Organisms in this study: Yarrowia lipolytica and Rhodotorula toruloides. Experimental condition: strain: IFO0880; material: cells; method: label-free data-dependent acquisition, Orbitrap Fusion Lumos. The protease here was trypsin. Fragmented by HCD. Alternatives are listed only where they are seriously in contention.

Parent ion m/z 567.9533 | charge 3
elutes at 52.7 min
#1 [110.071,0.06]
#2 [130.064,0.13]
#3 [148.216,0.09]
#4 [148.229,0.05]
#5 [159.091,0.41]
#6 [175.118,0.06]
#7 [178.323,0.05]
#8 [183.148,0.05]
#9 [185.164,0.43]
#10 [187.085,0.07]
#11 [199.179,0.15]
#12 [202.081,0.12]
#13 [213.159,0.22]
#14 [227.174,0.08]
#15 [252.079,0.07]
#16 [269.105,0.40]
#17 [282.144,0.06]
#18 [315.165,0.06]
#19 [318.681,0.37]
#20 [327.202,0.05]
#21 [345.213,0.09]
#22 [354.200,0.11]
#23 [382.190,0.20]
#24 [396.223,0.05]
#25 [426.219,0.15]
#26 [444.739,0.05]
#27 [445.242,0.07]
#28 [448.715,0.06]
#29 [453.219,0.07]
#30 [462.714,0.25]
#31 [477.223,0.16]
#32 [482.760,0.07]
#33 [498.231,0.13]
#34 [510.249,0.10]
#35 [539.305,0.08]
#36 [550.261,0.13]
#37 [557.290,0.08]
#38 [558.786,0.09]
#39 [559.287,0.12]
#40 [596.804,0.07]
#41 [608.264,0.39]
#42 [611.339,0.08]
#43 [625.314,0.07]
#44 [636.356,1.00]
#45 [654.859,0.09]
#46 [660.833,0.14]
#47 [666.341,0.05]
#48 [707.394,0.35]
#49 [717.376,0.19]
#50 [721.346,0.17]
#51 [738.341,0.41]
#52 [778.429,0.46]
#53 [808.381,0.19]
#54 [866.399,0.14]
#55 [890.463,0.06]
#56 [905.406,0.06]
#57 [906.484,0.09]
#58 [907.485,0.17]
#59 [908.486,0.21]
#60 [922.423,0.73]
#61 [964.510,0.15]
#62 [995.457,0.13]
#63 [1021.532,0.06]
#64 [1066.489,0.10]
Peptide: MHIAGPMWAAPIHNR (confidence 99%)
Modified residues: none | Calculated mass: 1700.8392 Da | Precursor error: -0.6 ppm | Share of listed intensity explained: 52% | Bonds covered: 11 of 14 | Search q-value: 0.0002 | Observed mass: 1700.838 Da | Order not fixed by the main ion series: M1-H2, P6-M7, H13-N14
Annotated peaks:
#1 [110.071,0.06] <immonium H>
#2 [130.064,0.13] <unassigned>
#3 [148.216,0.09] <unassigned>
#4 [148.229,0.05] <unassigned>
#5 [159.091,0.41] <immonium W>
#6 [175.118,0.06] <y(1)>
#7 [178.323,0.05] <unassigned>
#8 [183.148,0.05] <unassigned>
#9 [185.164,0.43] <unassigned>
#10 [187.085,0.07] <unassigned>
#11 [199.179,0.15] <unassigned>
#12 [202.081,0.12] <unassigned>
#13 [213.159,0.22] <unassigned>
#14 [227.174,0.08] <unassigned>
#15 [252.079,0.07] <unassigned>
#16 [269.105,0.40] <b(2)>
#17 [282.144,0.06] <unassigned>
#18 [315.165,0.06] <unassigned>
#19 [318.681,0.37] <y(5)++>
#20 [327.202,0.05] <unassigned>
#21 [345.213,0.09] <unassigned>
#22 [354.200,0.11] <y(6)++>
#23 [382.190,0.20] <b(3)>
#24 [396.223,0.05] <unassigned>
#25 [426.219,0.15] <y(3)>
#26 [444.739,0.05] <unassigned>
#27 [445.242,0.07] <unassigned>
#28 [448.715,0.06] <unassigned>
#29 [453.219,0.07] <unassigned>
#30 [462.714,0.25] <b(8)++>
#31 [477.223,0.16] <unassigned>
#32 [482.760,0.07] <y(8)++>
#33 [498.231,0.13] <b(9)++>
#34 [510.249,0.10] <b(5)>
#35 [539.305,0.08] <y(4)>
#36 [550.261,0.13] <unassigned>
#37 [557.290,0.08] <unassigned>
#38 [558.786,0.09] <unassigned>
#39 [559.287,0.12] <unassigned>
#40 [596.804,0.07] <y(10)++>
#41 [608.264,0.39] <unassigned>
#42 [611.339,0.08] <unassigned>
#43 [625.314,0.07] <y(11)++>
#44 [636.356,1.00] <y(5)>
#45 [654.859,0.09] <unassigned>
#46 [660.833,0.14] <y(12)++>
#47 [666.341,0.05] <unassigned>
#48 [707.394,0.35] <y(6)>
#49 [717.376,0.19] <y(13)++>
#50 [721.346,0.17] <unassigned>
#51 [738.341,0.41] <b(7)>
#52 [778.429,0.46] <y(7)>
#53 [808.381,0.19] <unassigned>
#54 [866.399,0.14] <unassigned>
#55 [890.463,0.06] <unassigned>
#56 [905.406,0.06] <unassigned>
#57 [906.484,0.09] <unassigned>
#58 [907.485,0.17] <unassigned>
#59 [908.486,0.21] <unassigned>
#60 [922.423,0.73] <unassigned>
#61 [964.510,0.15] <y(8)>
#62 [995.457,0.13] <b(9)>
#63 [1021.532,0.06] <unassigned>
#64 [1066.489,0.10] <b(10)>
Probable second peptide in the scan: LVNSLMMNGR [z=2] - b(2) 213.159, b(3) 327.202, y(4) 477.223, y(5) 608.264, y(6) 721.346, y(7) 808.381, y(8) 922.423